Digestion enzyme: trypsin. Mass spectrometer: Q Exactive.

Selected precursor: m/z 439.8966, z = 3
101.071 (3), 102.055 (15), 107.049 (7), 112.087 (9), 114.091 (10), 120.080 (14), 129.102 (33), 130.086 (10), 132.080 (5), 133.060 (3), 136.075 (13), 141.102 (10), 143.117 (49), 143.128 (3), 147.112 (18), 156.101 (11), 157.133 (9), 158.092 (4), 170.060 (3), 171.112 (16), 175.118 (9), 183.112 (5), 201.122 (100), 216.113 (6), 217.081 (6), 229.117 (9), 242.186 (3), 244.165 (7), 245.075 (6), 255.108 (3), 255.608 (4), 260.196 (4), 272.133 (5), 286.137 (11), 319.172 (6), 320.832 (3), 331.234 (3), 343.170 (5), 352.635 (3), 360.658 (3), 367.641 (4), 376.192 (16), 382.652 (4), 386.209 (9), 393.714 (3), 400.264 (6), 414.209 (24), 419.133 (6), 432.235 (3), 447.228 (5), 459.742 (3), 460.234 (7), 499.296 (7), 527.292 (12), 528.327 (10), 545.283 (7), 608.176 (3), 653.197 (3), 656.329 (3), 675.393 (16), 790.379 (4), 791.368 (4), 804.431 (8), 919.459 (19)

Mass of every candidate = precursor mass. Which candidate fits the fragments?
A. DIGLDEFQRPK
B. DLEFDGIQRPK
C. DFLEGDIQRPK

Answer: A
Matched b and y ions stand at 11 for A, 6 for B and 5 for C.

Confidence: high, 99%
Fragment assignments: 101.071 = imm(Q), 102.055 = imm(E), 112.087 = imm(R-NH3), 120.080 = imm(F), 129.102 = y1-H2O, 130.086 = y1-NH3, 147.112 = y1, 201.122 = a2, 229.117 = b2, 244.165 = y2, 286.137 = b3, 393.714 = y6-H2O++, 400.264 = y3, 432.235 = internal-FQR, 460.234 = y7++, 528.327 = y4, 545.283 = y9++, 675.393 = y5, 804.431 = y6, 919.459 = y7